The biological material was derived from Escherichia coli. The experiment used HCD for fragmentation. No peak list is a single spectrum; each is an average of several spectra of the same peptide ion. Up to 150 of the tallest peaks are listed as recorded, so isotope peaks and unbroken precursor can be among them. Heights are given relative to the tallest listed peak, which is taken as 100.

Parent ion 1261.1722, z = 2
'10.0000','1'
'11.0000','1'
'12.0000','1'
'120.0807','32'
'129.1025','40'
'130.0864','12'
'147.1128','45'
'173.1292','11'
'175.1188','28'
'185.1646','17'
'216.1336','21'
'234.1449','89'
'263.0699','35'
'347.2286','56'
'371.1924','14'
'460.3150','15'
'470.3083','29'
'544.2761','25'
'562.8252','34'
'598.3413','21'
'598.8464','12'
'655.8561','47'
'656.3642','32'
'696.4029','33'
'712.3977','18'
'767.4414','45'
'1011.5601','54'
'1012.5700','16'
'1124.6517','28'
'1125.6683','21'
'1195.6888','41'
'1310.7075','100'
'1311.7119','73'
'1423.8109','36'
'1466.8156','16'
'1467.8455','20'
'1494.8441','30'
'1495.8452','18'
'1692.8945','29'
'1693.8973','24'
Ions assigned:
147.11,y1 +K
234.14,y2 +S
347.23,y3 +L
460.32,y4 +I
470.31,b4
696.40,b6 +PE
767.44,b7 +A
1011.56,b9 +PF
1124.65,b10 +L
1195.69,b11 +A
598.34,b11++
1310.71,b12 +D
655.86,b12++
1423.81,b13 +L
712.40,b13++
1494.84,b14 +A
129.10,y1-H2O
130.09,y1-NH3
216.13,y2-H2O
1692.89,b16-CH4SO
185.16,a2
263.07,internal M[Oxidation]D
371.19,internal ADLA
544.28,internal PFLAD
120.08,Imm-F
598.85,b11++ isotope
656.36,b12++ isotope
1012.57,b9 isotope
1125.67,b10 isotope
1311.71,b12 isotope
1495.85,b14 isotope
1693.90,b16-CH4SO isotope
Peptide matches:
1. VLTRPEAPFLADLAM[Oxidation]DFASILSK - 0.99
Formula: C115H185N27O34S | Intensity explained: 91% | Bonds covered: 13 of 22 | Organism: Escherichia coli | Stretches of unproven order: V1-R4, P5-E6, P8-F9, M15-S19